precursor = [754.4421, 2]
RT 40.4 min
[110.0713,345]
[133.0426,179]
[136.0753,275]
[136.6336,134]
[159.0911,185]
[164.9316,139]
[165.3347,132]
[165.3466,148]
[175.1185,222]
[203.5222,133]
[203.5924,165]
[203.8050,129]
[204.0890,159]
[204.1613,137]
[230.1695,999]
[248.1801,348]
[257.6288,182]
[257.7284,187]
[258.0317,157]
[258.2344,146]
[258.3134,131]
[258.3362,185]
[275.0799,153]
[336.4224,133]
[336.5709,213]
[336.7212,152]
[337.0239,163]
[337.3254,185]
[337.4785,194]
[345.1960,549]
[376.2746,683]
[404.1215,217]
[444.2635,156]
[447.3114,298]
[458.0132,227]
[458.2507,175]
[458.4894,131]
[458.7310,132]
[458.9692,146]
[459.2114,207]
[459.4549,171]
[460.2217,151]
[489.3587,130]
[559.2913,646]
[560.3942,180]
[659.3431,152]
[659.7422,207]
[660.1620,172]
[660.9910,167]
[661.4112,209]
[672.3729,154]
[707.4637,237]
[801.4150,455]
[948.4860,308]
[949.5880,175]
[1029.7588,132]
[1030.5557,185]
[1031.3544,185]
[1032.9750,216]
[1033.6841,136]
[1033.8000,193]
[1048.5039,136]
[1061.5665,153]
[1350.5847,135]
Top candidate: [+229.1629]-DVDLEFLAK[+229.1629]
Conf.: 99%
Also possible: none in contention
Monoisotopic mass: 1506.8699 Da
Precursor mass error: -0.2 ppm
Matched intensity: 36%
Cleavages seen: 8 of 8
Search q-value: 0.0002
Source protein: Transitional endoplasmic reticulum ATPase (Vcp, Q01853)
Taxon: Mus musculus
Observed mass: 1506.870 Da
Residues whose order the peaks leave open: none
What each peak is: 230.1695 [tag ion] | 345.1960 [b1] | 376.2746 [y1] | 444.2635 [b2] | 447.3114 [y2] | 559.2913 [b3] | 560.3942 [y3] | 672.3729 [b4] | 707.4637 [y4] | 801.4150 [b5] | 948.4860 [b6] | 949.5880 [y6] | 1061.5665 [b7]

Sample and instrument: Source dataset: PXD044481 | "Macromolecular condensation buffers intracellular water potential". The sample comes from Mus musculus. Sample details: material: primary lung fibroblasts; tmt channels: control, hypoosmotic, hyperosmotic, low temperature, high temperature (duplicates) mixed in one run. Proteins were subjected to digestion with trypsin. Instrument and fragmentation method: Q Exactive, HCD.